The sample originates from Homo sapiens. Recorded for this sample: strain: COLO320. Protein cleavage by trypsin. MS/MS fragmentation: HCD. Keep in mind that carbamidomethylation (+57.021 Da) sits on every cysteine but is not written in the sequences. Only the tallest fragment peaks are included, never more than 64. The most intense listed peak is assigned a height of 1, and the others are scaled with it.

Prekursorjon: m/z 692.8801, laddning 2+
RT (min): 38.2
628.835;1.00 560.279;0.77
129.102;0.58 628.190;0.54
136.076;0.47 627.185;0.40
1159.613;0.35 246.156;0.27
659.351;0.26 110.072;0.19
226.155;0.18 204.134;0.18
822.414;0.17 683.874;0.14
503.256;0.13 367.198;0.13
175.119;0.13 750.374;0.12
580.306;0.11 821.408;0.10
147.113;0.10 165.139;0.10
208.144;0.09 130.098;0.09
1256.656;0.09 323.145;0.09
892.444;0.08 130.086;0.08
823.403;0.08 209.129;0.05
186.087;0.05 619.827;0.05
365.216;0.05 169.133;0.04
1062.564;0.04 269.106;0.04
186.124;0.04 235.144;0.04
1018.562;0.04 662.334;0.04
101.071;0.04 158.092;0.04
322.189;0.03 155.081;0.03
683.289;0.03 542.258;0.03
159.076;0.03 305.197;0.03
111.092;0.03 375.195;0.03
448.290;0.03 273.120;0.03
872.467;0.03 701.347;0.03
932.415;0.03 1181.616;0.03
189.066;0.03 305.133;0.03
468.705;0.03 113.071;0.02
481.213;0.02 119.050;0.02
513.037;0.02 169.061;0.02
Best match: KPPGLAAGPAGTYGK (99%)
PTMs: none
Molecular formula: C63H101N17O18
Theoretical neutral mass: 1383.7510 Da
Protein's organism: Homo sapiens
Observed mass: 1383.746 Da
Matched peaks:
| m/z | ion |
|---|---|
| 129.10 | y1-H2O |
| 130.09 | y1-NH3 |
| 136.08 | immonium Y |
| 147.11 | y1 |
| 155.08 | internal PG |
| 159.08 | internal GT |
| 186.12 | y2-H2O |
| 204.13 | y2 |
| 208.14 | b2-H2O |
| 209.13 | b2-NH3 |
| 226.16 | b2 |
| 305.20 | b3-H2O |
| 365.22 | internal PPGL |
| 367.20 | y3 |
| 580.31 | y13 2+ |
| 619.83 | b14 2+ |
| 628.84 | y14 2+ |
| 683.87 | p-H2O 2+ |
| 750.37 | y8 |
| 821.41 | y9 |
| 892.44 | y10 |
| 1018.56 | b12 |
| 1062.56 | y12 |
| 1159.61 | y13 |
| 1181.62 | b13 |
| 1256.66 | y14 |